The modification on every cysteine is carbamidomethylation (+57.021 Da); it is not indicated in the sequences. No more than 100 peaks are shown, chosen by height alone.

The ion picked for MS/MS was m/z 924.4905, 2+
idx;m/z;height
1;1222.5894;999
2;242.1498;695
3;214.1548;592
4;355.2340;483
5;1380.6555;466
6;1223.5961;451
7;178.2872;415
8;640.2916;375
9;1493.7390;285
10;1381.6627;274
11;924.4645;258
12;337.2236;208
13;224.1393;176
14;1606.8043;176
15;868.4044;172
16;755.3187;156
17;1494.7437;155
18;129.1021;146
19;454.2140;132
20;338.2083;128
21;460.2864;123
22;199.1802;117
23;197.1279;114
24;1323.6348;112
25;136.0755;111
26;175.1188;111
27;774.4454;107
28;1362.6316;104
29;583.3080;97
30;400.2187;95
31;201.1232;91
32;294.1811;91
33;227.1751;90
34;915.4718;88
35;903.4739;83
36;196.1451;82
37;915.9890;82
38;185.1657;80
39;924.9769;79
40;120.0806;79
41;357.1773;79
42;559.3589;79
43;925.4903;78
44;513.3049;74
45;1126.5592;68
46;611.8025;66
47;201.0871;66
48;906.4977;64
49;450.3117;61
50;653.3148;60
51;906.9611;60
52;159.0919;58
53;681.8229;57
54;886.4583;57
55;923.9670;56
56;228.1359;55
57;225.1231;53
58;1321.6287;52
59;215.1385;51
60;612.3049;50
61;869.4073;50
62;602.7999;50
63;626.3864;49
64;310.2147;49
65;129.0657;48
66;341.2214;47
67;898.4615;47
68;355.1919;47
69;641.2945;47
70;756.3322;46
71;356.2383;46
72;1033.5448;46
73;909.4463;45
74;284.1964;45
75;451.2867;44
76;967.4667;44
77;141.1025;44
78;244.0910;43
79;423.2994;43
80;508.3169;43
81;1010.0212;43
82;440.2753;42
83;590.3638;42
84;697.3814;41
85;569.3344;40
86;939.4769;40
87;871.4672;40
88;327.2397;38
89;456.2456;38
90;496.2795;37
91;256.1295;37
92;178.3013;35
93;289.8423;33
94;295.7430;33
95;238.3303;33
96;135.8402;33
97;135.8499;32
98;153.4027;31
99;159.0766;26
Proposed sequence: QIIIGTPGTVLDWCFK
Probability correct: 0.99
Modified residues: only the fixed ones
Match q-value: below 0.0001
Protein match: ATP-dependent RNA helicase DDX25 (Ddx25, Q9QY15)
Taxon: Mus musculus
Neutral mass: 1846.966 Da
Order not fixed by the main ion series: Q1-I2, P7-T9, F15-K16
Annotation:
y2 +FK: 294.18
y3 +C: 454.21
y4 +W: 640.29
y5 +D: 755.32
y6 +L: 868.40
y7 +V: 967.47
y10 +PGT: 1222.59
y10++: 611.80
y11 +T: 1323.63
y12 +G: 1380.66
y13 +I: 1493.74
y14 +I: 1606.80
b2 +QI: 242.15
b3 +I: 355.23
b6 +IGT: 626.39
y1-H2O: 129.10
y10-H2O++: 602.80
y11-H2O++: 653.31
y12-H2O: 1362.63
y12-H2O++: 681.82
b2-H2O: 224.14
b2-NH3: 225.12
b3-H2O: 337.22
b3-NH3: 338.21
b4-H2O: 450.31
b4-NH3: 451.29
b5-NH3: 508.32
a2: 214.15
a3: 327.24
parent-H2O++: 915.47
parent-NH3++: 915.99
GT internal: 159.08
II-CO internal: 199.18
TV internal: 201.12
II internal: 227.18
GTP internal: 256.13
IIG internal: 284.20
TPGT internal: 357.18
PGTVLD internal: 583.31
imm(F): 120.08
imm(W): 159.09
b3 M+1: 356.24
y10++ M+1: 612.30
y4 M+1: 641.29
y6 M+1: 869.41
y10 M+1: 1223.60
y12 M+1: 1381.66
y13 M+1: 1494.74

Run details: The biological material was derived from Mus musculus. Protein digestion was performed with trypsin. MS/MS on LTQ Orbitrap Elite, fragmentation by HCD.